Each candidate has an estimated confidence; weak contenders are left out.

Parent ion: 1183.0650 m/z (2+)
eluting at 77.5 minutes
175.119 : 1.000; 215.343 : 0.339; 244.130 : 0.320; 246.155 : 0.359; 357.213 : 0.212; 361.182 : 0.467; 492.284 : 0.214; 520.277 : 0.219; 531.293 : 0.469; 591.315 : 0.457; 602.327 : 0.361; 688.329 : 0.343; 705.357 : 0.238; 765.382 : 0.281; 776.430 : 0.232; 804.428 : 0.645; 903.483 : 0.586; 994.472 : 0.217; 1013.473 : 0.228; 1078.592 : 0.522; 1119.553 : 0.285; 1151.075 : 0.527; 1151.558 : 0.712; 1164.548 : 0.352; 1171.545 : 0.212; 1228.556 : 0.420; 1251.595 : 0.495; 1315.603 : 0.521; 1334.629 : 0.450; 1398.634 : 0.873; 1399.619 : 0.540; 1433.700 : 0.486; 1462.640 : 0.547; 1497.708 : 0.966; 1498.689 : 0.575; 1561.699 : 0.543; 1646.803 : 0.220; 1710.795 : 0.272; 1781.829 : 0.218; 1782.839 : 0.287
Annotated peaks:
175.119  y1 +R
361.182  y3 +AD
531.293  y5 +GI
602.327  y6 +A
765.382  y7 +Y
1013.473  y9 +TM[Oxidation]
1171.545  y11 +GT
1228.556  y12 +G
1315.603  y13 +S
1462.640  y14 +M[Oxidation]
1561.699  y15 +V
244.130  b2 +KD
357.213  b3 +L
520.277  b4 +Y
591.315  b5 +A
705.357  b6 +N
804.428  b7 +V
903.483  b8 +V
1251.595  b12
1398.634  y14-64
1497.708  y15-64
688.329  b6-17
1119.553  b10-18
1334.629  b13-18
994.472  b19-17^2+
492.284  a4
776.430  a7
Candidate: KDLYANVVM[Oxidation]SGGTTM[Oxidation]YAGIADR (near certain)
Modifications: oxidation on M9 and oxidation on M15
Molecular formula: C100H161N27O35S2
Calculated monoisotopic mass: 2364.1090 Da
Precursor error: +2.7 ppm
Matched intensity: 69%
Cleavages seen: 17 of 21
Source protein: Actin (PANT1444_LOCUS18605, A0A6T7U5C1)

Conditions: Sample conditions: method: Q Exactive HF. The digesting enzyme was trypsin. Dissociation method: HCD.